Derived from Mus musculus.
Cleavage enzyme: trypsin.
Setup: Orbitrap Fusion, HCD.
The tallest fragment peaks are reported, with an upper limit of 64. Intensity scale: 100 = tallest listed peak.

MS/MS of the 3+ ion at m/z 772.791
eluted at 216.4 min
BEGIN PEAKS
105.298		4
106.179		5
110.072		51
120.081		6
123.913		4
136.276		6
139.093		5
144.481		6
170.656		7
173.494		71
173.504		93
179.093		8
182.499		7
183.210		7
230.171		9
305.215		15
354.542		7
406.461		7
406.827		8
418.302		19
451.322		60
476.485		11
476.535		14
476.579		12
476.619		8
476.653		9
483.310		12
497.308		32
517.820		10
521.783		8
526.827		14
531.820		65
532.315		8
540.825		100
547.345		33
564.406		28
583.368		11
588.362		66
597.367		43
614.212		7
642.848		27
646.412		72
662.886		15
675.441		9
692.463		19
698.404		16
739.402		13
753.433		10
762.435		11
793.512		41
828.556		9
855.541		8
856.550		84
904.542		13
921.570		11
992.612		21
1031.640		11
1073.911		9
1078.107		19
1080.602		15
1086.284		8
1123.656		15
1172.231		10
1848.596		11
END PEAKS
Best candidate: (+304.21)-IEVPLHSLMAQTQLK(+304.21)
Certainty: 0.99
Modified residues: a TMTpro tag on the N-terminus and a TMTpro tag on K15
Explained intensity: 62%
Protein match: Heat shock protein 105 kDa (Hsph1, Q61699)
Residues: 317-331
Taxon: Mus musculus
Precursor neutral mass: 2315.351 Da
Annotated peaks: y1 = 451.322, y2 = 564.406, y3 = 692.463, y4 = 793.512, y5 = 921.570, y6 = 992.612, y7 = 1123.656, b1 = 418.302, b2 = 547.345, b3 = 646.412, b5 = 856.550, b6^2 = 497.308, b7^2 = 540.825, b8^2 = 597.367, b9^2 = 662.886, b10^2 = 698.404, b11^2 = 762.435, y3-NH3 = 675.441, y5-NH3 = 904.542, b7-H2O^2 = 531.820, b8-H2O^2 = 588.362, b11-H2O^2 = 753.433, a5 = 828.556, imm(H) = 110.072, cleaved tag = 305.215